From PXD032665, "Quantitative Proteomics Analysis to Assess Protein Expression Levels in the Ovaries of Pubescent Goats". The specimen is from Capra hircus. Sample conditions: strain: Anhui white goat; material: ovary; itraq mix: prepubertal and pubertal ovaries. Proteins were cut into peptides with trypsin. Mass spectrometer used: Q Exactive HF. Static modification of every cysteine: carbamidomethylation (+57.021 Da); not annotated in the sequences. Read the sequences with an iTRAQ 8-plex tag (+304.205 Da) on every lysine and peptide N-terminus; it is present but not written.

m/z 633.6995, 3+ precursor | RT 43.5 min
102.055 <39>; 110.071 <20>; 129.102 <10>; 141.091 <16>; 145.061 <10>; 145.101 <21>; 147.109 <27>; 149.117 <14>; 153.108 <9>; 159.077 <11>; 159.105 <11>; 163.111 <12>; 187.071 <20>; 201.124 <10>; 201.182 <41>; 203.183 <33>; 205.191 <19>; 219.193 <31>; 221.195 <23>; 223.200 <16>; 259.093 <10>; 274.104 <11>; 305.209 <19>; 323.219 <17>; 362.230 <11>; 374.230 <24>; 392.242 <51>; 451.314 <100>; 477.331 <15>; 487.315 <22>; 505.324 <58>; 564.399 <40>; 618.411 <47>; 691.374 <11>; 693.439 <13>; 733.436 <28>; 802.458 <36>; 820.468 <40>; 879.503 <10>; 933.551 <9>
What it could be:
#1 SILN(+0.98)SLSGEELK (99%)
PTMs: deamidation on N4 | Precursor mass error: -2.9 ppm | Matched intensity: 62% | Bond coverage: 10 of 11 | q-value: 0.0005 | From protein: Family with sequence similarity 114 member A2 (FAM114A2, A0A452DP21) | Position in protein: 272-283 | Taxon: Capra hircus | Residues whose order the peaks leave open: G8-E9
Fragment annotation: 451.314: y1 | 564.399: y2 | 693.439: y3 | 879.503: y5 | 392.242: b1 | 505.324: b2 | 618.411: b3 | 733.436: b4 | 820.468: b5 | 933.551: b6 | 487.315: b2-H2O | 802.458: b5-H2O | 477.331: a2 | 145.061: SG internal | 159.077: GE-CO internal | 187.071: GE internal | 201.124: SL internal | 259.093: EE internal | 274.104: SGE internal | 102.055: imm. E | 305.209: whole tag